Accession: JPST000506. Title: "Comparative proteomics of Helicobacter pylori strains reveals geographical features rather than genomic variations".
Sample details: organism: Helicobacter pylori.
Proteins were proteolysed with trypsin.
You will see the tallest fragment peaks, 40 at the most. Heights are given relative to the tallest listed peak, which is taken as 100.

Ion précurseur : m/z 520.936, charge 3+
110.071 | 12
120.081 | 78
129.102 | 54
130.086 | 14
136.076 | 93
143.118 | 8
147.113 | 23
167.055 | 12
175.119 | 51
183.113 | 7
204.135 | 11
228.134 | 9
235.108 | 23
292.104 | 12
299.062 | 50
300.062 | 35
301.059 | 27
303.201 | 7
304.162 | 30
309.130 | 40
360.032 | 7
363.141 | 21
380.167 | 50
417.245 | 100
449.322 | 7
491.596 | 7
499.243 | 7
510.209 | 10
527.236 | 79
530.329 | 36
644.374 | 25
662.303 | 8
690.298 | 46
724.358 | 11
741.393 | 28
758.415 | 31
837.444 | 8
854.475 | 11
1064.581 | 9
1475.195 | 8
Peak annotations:
y1 +R: 175.119
y2 +E: 304.162
y3 +I: 417.245
y4 +L: 530.329
y5 +N: 644.374
y6 +N: 758.415
b2 +[Carbamidomethyl]-NH: 309.130
b3 +A: 380.167
b4 +F: 527.236
b5 +Y: 690.298
y6-NH3: 741.393
y7-NH3: 854.475
b2-NH3: 292.104
b3-NH3: 363.141
b4-NH3: 510.209
a4: 499.243
a5: 662.303
int(LN): 228.134
immonium H: 110.071
immonium F: 120.081
immonium Y: 136.076
Best candidate: [Carbamidomethyl]-NHAFYLNNLIER (confidence 55%); NH[Carbamidomethyl]AFYLNNLIER (confidence 20%)
The site of the modification is ambiguous.
Neutral mass: 1559.786 Da